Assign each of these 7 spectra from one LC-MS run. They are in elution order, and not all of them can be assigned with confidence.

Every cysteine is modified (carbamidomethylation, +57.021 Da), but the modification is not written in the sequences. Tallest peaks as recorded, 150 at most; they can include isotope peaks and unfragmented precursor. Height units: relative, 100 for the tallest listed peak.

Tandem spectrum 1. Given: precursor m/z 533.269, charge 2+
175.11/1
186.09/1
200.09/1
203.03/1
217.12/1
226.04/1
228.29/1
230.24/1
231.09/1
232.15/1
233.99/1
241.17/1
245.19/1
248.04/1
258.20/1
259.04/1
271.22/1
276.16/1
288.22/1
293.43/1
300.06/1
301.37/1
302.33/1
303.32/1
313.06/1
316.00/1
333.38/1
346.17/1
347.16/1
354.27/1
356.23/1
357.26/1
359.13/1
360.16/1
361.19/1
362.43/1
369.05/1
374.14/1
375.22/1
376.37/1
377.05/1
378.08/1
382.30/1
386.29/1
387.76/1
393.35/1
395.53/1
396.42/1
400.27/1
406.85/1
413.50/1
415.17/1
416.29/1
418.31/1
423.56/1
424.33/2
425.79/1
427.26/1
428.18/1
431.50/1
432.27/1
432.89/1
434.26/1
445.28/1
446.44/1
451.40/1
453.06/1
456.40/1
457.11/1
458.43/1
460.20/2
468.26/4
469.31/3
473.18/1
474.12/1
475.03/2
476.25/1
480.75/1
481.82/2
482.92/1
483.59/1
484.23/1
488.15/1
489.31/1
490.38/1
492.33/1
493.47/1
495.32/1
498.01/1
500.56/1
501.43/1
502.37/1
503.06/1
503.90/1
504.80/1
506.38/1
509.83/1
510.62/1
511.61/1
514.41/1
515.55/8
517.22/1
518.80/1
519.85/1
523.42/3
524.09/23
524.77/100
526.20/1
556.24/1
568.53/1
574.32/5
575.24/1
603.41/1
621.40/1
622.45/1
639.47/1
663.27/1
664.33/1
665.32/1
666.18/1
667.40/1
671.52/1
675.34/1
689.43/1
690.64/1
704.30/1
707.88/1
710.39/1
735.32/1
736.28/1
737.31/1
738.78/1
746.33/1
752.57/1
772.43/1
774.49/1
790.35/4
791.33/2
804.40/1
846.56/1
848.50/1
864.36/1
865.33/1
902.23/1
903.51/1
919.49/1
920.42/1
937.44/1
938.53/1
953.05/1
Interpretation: QFTDEAARK
Conf.: 95%
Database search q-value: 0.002; Species: Thermaerobacillus caldiproteolyticus; Measured neutral mass: 1064.523 Da; Order not fixed by the main ion series: Q1-F2, T3-D4, E5-K9
Peak labels:
parent-H2O++ 524.09
y5 574.32
y7 790.35
y7 M+1 791.33
y5 M+1 575.24

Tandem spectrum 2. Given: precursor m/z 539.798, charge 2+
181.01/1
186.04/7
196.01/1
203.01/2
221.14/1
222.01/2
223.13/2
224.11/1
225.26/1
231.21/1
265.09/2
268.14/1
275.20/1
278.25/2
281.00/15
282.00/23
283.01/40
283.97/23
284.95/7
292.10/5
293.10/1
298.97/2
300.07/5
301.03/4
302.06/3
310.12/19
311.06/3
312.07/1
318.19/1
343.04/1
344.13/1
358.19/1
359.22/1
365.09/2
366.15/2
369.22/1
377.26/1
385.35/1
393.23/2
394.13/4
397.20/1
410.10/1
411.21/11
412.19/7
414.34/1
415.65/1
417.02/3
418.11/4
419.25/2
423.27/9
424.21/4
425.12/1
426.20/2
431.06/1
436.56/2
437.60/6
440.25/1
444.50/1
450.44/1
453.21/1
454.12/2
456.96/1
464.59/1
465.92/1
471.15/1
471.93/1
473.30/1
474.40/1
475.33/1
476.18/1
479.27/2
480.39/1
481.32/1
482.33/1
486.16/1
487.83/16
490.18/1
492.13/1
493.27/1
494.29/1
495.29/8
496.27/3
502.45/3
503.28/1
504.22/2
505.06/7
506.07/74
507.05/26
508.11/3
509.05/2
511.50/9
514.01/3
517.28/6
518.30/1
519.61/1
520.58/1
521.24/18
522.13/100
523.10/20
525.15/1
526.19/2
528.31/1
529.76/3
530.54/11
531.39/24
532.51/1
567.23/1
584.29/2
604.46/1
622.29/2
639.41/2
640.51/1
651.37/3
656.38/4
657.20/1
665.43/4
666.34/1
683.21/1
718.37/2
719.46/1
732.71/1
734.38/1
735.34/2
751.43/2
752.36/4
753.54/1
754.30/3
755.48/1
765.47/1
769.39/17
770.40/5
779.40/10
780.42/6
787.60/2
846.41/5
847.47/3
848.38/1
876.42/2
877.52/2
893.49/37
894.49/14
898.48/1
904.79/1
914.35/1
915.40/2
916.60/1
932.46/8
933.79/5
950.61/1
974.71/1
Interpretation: GKNNELIYK
Conf.: 98%
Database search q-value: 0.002; Species: Thermaerobacillus caldiproteolyticus; Measured neutral mass: 1077.581 Da; Order not fixed by the main ion series: E5-L6
Peak labels:
b3-NH3 283.01
y7 893.49
b3-H2O 282.00
y2 310.12
b7 769.39
y7 M+1 894.49
parent-H2O++ 530.54
y6 779.40
y8++ 511.50
y3 423.27
b8 932.46
b2 186.04
y6 M+1 780.42
b3 300.07
b7 M+1 770.40
y2-H2O 292.10
b7-NH3 752.36
b6 656.38
y5 665.43
y5 M+1 666.34
b6 M+1 657.20
b7-NH3 M+1 753.54

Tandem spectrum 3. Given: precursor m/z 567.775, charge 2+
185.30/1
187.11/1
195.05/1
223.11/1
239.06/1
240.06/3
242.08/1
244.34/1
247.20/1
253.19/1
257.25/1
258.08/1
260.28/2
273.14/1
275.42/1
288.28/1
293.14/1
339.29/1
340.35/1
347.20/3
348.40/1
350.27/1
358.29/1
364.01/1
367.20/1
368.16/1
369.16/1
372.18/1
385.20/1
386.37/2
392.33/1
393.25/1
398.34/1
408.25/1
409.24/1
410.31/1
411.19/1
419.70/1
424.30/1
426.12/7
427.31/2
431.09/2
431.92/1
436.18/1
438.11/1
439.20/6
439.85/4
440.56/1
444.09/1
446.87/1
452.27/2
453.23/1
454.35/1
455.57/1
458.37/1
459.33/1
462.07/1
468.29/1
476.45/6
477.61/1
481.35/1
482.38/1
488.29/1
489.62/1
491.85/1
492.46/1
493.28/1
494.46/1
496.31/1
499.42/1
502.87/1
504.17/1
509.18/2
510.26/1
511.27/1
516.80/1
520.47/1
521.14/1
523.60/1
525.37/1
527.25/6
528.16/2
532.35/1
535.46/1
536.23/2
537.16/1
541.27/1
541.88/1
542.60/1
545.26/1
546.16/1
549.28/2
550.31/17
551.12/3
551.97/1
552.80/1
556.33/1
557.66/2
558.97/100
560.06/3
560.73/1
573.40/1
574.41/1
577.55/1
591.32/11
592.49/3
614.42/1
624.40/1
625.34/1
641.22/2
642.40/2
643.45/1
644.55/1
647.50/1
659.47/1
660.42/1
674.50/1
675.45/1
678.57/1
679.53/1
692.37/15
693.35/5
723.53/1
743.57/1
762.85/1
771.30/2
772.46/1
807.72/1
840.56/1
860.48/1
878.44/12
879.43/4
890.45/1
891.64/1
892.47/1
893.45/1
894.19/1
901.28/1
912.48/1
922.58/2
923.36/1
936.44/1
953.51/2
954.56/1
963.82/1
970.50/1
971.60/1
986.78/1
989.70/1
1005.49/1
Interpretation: QQWTDESLK
Conf.: 99%
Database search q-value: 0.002; Species: Thermaerobacillus caldiproteolyticus; Measured neutral mass: 1133.535 Da; Order not fixed by the main ion series: D5-E6, S7-K9
Peak labels:
parent-H2O++ 558.97
y6 692.37
y7 878.44
y5 591.32
b3-NH3 426.12
b4-NH3 527.25
y6 M+1 693.35
y7 M+1 879.43
y7++ 439.85
b2-NH3 240.06
y3 347.20
y5 M+1 592.49
b5-NH3 642.40
b3-NH3 M+1 427.31
b4-NH3 M+1 528.16
b5-NH3 M+1 643.45

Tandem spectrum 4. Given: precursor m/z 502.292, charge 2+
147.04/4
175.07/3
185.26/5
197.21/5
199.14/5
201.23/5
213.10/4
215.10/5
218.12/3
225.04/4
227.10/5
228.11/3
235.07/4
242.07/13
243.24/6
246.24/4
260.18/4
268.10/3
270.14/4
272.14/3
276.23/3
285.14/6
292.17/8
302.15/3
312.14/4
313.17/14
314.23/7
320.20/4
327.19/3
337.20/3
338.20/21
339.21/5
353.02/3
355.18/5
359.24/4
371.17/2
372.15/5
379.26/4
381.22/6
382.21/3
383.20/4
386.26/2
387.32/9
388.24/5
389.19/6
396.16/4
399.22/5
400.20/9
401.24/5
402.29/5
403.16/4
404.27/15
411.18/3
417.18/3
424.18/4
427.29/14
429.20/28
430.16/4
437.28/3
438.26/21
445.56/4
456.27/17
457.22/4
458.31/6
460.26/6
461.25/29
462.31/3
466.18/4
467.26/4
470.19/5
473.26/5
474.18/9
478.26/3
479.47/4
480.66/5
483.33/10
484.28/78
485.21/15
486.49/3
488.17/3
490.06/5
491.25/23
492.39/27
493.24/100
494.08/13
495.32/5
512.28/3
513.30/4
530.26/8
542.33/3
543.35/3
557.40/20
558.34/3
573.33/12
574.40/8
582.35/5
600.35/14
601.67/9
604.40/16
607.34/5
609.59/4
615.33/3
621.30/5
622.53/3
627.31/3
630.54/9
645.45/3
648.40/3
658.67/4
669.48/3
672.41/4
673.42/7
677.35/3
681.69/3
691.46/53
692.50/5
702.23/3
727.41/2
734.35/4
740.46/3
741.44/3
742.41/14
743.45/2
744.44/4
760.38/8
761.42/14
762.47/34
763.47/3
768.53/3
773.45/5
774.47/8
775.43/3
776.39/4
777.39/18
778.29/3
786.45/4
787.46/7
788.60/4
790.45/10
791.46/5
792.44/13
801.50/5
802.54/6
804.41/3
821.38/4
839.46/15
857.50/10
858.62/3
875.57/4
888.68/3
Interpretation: GALASLSSVAK
Conf.: 98%
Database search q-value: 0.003; Species: Thermaerobacillus caldiproteolyticus; Measured neutral mass: 1002.569 Da; Order not fixed by the main ion series: G1-A2, S8-V9
Peak labels:
parent-H2O++ 493.24
y7 691.46
y8 762.47
y5 491.25
y9++ 438.26
y6 604.40
b10-H2O 839.46
y4 404.27
b4 313.17
b7 600.35
b3 242.07
b10 857.50
y4-NH3 387.32
b5 400.20
y7-H2O 673.42
b7-H2O 582.35
y7 M+1 692.50
b6 513.30
y8-H2O 744.44
y9 875.57
y1 147.04
b9 786.45
b10 M+1 858.62
y2 218.12
y8 M+1 763.47

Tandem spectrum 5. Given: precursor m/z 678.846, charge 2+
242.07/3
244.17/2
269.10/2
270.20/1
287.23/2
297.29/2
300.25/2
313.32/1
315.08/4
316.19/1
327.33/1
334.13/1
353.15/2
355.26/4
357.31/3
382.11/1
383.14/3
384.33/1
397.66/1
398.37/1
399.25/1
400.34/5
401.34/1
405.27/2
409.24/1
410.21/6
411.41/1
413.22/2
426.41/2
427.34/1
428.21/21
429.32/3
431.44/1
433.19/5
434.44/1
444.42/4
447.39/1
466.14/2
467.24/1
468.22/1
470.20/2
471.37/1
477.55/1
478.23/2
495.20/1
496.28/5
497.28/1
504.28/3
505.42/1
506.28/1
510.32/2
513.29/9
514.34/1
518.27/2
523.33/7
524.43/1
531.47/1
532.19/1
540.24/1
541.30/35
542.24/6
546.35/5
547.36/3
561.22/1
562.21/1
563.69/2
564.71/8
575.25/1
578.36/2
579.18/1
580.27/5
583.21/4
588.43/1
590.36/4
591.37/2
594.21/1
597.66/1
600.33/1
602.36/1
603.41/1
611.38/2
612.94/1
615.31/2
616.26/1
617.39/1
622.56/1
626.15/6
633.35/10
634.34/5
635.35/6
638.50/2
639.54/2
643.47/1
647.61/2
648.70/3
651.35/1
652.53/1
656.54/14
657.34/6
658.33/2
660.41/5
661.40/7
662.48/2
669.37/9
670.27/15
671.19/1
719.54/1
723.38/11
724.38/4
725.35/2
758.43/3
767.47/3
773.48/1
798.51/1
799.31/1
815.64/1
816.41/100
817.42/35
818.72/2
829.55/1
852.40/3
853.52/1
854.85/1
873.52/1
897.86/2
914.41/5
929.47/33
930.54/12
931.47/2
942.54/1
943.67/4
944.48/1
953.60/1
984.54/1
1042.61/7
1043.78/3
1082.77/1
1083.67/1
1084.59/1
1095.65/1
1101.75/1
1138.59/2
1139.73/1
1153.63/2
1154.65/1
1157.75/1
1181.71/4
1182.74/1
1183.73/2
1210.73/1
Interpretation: ADGAIIPEPTNMK
Conf.: 90%
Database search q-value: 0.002; Species: Thermaerobacillus caldiproteolyticus; Measured neutral mass: 1355.677 Da; Order not fixed by the main ion series: A1-A4, P9-K13
Peak labels:
y7 816.41
b6 541.30
y7 M+1 817.42
y8 929.47
b5 428.21
y8 M+1 930.54
y9 1042.61
b6-H2O 523.33
b5-H2O 410.21
b6 M+1 542.24
y5 590.36
b4 315.08
b5 M+1 429.32
y9 M+1 1043.78
b8 767.47
b7 638.50
y5 M+1 591.37
b6-H2O M+1 524.43

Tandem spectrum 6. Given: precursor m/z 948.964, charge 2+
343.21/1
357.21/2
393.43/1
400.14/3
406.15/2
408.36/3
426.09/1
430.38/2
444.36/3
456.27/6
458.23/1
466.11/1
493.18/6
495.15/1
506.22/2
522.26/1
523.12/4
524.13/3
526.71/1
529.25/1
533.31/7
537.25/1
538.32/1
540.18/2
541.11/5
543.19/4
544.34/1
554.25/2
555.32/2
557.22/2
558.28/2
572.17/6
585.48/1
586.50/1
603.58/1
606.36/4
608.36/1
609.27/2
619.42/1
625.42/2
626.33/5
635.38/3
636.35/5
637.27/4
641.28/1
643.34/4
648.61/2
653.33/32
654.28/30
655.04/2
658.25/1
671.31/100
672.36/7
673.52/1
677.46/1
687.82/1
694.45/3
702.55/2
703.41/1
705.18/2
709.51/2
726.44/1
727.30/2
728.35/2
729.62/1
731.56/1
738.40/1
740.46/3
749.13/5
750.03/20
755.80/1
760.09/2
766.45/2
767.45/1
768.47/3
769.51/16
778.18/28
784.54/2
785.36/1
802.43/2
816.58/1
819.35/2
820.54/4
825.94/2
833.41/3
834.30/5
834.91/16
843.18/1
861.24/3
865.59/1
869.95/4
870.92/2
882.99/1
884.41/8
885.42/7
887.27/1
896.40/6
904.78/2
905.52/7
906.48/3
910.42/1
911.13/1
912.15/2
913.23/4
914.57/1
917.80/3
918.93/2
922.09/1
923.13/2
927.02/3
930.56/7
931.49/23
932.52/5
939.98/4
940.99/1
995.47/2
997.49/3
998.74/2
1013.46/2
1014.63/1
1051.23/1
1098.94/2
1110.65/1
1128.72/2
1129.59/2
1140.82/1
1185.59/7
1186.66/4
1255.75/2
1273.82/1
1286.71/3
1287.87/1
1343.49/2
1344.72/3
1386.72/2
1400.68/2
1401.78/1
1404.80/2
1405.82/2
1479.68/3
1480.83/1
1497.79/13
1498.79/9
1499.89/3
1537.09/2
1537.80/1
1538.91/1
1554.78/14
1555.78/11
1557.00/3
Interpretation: no confident match
Measured neutral mass: 1895.913 Da

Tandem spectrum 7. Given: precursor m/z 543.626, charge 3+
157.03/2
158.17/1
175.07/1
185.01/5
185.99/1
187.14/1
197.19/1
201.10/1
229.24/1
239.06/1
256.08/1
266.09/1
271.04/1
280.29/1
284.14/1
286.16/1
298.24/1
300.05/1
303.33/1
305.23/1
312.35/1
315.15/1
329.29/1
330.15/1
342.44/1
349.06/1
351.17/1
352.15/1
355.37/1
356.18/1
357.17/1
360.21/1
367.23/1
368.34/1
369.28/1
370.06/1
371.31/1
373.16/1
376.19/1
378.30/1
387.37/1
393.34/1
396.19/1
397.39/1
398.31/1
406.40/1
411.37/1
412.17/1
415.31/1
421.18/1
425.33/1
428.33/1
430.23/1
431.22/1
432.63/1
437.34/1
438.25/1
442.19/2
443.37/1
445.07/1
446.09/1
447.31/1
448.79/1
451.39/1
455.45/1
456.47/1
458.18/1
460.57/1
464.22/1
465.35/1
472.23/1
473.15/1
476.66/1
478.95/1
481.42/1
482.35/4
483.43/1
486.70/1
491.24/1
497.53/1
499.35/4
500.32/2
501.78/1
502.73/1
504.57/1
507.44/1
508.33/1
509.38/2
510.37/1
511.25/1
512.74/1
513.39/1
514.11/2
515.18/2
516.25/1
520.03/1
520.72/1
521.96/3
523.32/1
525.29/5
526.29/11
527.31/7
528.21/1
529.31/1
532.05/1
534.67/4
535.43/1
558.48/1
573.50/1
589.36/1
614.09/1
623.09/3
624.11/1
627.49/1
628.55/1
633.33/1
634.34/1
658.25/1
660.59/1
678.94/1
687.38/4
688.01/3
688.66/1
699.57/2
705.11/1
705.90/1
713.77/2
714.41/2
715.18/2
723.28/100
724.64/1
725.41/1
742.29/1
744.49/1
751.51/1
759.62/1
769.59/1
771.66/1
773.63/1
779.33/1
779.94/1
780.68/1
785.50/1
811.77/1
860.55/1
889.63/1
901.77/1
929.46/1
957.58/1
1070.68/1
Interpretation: AIAEEIINHFDKTK
Conf.: 90%
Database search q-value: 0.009; Species: Thermaerobacillus caldiproteolyticus; Measured neutral mass: 1627.856 Da; Order not fixed by the main ion series: A1-I2, E5-K14
Peak labels:
y12++ 723.28
b2 185.01
y11++ 687.38
y12+++ 482.35
y10++ 623.09
a2 157.03

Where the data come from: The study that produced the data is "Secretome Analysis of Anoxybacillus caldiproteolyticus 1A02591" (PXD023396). Origin (species): Thermaerobacillus caldiproteolyticus. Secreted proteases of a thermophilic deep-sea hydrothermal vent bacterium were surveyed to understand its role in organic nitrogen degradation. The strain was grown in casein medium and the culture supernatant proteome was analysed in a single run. Culture supernatant after 12 h at 55°C in casein medium; proteins precipitated with TCA/acetone, denatured in guanidine-HCl, reduced, alkylated, trypsin digested, ZipTip C18 desalted; LC-MS/MS on LTQ Orbitrap Elite. The sample: strain: 1A02591; material: culture supernatant (secretome); medium: casein medium (0.3% casein, 0.2% yeast extract, artificial seawater, pH 7.5); time: 12 h growth at 55°C; extract: TCA/acetone precipitated proteins, trypsin digest; genome: JAEILW000000000. Enzymatic digestion was performed using trypsin. The fragmentation method was CID, and the measurements were made on LTQ Orbitrap Elite. MS2 resolution: low (0.5 m/z tolerance).